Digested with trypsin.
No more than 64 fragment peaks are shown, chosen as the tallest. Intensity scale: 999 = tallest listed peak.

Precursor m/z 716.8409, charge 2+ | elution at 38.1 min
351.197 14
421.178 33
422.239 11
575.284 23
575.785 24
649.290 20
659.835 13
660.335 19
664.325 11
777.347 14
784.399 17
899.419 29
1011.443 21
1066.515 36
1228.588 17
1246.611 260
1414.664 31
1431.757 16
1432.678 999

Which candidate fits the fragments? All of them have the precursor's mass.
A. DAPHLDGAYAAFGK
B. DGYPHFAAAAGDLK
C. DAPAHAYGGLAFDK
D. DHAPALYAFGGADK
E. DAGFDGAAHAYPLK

DAPHLDGAYAAFGK (A).

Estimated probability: 99%
What each peak is: 351.197 [y3] | 422.239 [y4] | 784.399 [y8] | 899.419 [y9] | 575.284 [y11(2+)] | 1246.611 [y12] | 421.178 [b4] | 649.290 [b6] | 777.347 [b8] | 1011.443 [b10] | 1228.588 [y12-18] | 1432.678 [precursor] | 575.785 [y11(2+) iso1]